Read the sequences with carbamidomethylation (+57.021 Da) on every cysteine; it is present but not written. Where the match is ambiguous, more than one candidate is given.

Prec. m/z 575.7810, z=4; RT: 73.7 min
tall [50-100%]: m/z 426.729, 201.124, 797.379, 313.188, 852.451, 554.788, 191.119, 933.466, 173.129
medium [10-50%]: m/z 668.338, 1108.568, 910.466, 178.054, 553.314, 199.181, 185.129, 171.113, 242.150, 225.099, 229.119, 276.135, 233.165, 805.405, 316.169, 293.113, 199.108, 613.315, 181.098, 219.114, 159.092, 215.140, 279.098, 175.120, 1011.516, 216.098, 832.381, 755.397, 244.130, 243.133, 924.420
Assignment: IQSHFVSDYDPTIEDSYRK - very likely
PTMs: none | Elemental formula: C102H150N26O35 | Error: +8.3 ppm | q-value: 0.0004 | Precursor neutral mass: 2299.095 Da | Order taken from the database: I1-Q2, S3-F5, V6-D10, S16-K19
Ions assigned: 242.150 [b2]; 553.314 [y4]; 554.788 [y9(2+)]; 613.315 [b5]; 668.338 [y5]; 797.379 [y6]; 910.466 [y7]; 1011.516 [y8]; 1108.568 [y9]

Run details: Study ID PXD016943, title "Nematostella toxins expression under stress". The sample was sourced from Nematostella vectensis. Sample conditions: material: whole polyps (3 females pooled); strain: North Carolina population; treatment: control (20 °C, normal conditions). Digestion was done with trypsin. Precursors were fragmented using HCD; instrument: Q Exactive.